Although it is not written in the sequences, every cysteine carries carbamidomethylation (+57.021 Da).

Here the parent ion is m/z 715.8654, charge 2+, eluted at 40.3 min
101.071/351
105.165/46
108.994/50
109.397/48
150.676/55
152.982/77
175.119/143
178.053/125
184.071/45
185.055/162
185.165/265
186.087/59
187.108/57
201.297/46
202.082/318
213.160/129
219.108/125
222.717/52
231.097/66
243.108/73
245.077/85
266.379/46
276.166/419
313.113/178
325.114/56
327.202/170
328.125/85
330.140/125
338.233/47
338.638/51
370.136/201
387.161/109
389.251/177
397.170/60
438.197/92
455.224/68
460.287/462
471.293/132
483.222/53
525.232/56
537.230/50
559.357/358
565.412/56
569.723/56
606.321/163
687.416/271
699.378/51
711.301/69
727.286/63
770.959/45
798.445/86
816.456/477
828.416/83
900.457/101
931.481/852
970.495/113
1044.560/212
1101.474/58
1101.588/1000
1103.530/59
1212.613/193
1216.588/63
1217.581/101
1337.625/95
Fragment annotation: y1 175.119, y2 276.166, y3 389.251, y4 460.287, y5 559.357, y6 687.416, y7 816.456, y8 931.481, y9 1044.560, y10 1101.588, b2 202.082, b3 330.140, b4 387.161, y7-H2O 798.445, y11-NH3 1212.613, y11-H2O^2 606.321, b2-H2O 184.071, b2-NH3 185.055, b3-NH3 313.113, b4-NH3 370.136, b5-NH3 483.222, b7-NH3 727.286, internal QG 186.087, internal NQ 243.108, internal DE 245.077, Imm-Q 101.071
Potential peptides:
1. SNQGLDEQVAITR (0.99)
Chemical formula: C58H99N19O23; Precursor error: +0.1 ppm; Share of listed intensity explained: 69%; Backbone bonds with an ion: 11 of 12; Neutral mass: 1429.716 Da; Order taken from the database: S1-N2

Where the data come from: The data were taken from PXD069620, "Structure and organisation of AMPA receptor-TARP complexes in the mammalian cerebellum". The sample derives from Sus scrofa domesticus. The sample: material: cerebellar synaptosome AMPA receptor complexes; treatment: GluA4 nanobody (Nb74) pull-down. Proteins were digested with trypsin. Peptides were fragmented with HCD and the spectra were recorded on Q Exactive Plus.